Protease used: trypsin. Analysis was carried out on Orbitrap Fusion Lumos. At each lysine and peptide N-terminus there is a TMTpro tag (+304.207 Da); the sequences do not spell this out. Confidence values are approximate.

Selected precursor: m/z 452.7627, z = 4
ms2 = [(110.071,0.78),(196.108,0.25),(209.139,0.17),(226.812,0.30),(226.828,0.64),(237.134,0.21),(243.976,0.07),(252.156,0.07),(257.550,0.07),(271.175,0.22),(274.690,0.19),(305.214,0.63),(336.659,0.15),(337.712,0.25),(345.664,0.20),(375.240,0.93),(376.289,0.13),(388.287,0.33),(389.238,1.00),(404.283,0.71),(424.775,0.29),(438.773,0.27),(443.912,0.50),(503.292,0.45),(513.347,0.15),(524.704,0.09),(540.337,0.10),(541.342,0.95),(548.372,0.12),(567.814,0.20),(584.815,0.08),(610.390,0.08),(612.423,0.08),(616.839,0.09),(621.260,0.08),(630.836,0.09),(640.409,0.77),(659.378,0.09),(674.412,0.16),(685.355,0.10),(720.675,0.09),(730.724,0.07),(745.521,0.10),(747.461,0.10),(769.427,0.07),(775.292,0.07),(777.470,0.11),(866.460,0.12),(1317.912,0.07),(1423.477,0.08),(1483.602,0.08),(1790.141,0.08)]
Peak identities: b4++ 389.24 | b2 541.34 | imm. H 110.07 | b3 640.41 | b1 404.28 | whole tag 305.21 | b6++ 503.29 | b5++ 438.77 | y4++ 337.71 | b2++ 271.18 | internal HV 237.13 | b7++ 567.81 | y2++ 274.69 | internal HV-CO 209.14 | y4 674.41 | a2 513.35 | a1 376.29 | y2 548.37 | b4 777.47 | b9++ 630.84 | a3 612.42 | y8++ 584.82
Candidate sequences:
1) VHVHVEEGS[-18.0106]PK - 90%
Modified residues: dehydration on S9
Molecular formula: C69[13C]14H132N18[15N]4O22
Bonds covered: 8 of 10
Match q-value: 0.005
Neutral mass: 1807.022 Da
Residues whose order the peaks leave open: G8-S9, P10-K11